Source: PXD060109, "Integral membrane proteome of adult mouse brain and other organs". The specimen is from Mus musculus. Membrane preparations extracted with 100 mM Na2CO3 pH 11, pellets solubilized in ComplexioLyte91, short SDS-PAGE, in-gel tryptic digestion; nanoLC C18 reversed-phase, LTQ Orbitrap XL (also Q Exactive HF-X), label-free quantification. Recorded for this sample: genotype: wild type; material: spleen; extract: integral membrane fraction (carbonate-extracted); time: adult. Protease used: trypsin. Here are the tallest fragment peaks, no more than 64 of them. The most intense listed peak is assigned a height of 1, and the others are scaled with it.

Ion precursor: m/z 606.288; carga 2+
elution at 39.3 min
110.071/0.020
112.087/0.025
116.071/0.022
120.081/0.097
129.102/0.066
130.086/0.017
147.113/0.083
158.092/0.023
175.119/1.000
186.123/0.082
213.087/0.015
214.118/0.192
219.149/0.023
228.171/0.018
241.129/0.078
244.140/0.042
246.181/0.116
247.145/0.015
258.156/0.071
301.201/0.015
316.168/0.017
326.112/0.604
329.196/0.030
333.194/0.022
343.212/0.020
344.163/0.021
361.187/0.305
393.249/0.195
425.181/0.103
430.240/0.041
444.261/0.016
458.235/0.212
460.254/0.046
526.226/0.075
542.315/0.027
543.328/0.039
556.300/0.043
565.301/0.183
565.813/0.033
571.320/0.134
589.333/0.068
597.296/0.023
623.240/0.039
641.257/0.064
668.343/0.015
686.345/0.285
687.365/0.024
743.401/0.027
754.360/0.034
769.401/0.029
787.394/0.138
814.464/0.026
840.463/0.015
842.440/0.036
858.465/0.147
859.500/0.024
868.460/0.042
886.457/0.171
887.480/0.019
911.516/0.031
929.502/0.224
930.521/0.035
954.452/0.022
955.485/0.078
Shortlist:
  TRAELDTVC[+47.9847]R: 0.90
PTMs: trioxidation on C9; Theoretical neutral mass: 1210.5612 Da; Explained intensity: 57%; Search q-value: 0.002; Neutral mass: 1210.561 Da
Explained peaks:
imm. R-NH3: 112.087
y1-NH3: 158.092
y1: 175.119
b2-NH3: 241.129
b2: 258.156
a3: 301.201
y2: 326.112
b3: 329.196
y3: 425.181
a4: 430.240
b4: 458.235
y4: 526.226
a5: 543.328
b5: 571.320
y5-H2O: 623.240
y5: 641.257
b6: 686.345
b7: 787.394
a8: 858.465
b8-H2O: 868.460
b8: 886.457